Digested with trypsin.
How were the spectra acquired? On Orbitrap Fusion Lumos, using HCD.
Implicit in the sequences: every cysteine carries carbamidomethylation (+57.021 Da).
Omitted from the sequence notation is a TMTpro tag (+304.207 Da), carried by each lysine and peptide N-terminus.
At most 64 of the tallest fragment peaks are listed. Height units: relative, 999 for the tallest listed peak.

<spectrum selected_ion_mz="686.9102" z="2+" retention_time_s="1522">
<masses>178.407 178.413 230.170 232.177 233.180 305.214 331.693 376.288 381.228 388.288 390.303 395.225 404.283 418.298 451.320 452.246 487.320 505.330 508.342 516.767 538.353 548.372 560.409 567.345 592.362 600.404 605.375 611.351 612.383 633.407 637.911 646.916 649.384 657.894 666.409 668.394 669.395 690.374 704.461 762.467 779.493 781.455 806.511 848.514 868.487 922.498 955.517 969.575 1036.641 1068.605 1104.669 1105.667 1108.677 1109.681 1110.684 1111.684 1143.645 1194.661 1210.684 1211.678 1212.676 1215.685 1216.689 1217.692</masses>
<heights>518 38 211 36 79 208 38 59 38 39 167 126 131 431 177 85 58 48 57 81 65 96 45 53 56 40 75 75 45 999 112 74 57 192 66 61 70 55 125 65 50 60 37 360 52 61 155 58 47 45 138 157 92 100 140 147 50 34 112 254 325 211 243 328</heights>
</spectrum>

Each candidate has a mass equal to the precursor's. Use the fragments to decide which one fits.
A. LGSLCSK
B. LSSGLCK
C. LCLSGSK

LSSGLCK, labeled B. Series b and y, matched ions: 5 for A, 11 for B and 5 for C.

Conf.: near certain, 99%
Fragment ions:
| m/z | ion |
|---|---|
| 418.30 | b1 |
| 305.21 | intact tag |
| 451.32 | y1 |
| 390.30 | a1 |
| 955.52 | y6 |
| 611.35 | y2 |
| 762.47 | b5 |
| 922.50 | b6 |
| 781.46 | y4 |
| 487.32 | b2-H2O |
| 649.38 | b4 |
| 592.36 | b3 |
| 868.49 | y5 |
| 505.33 | b2 |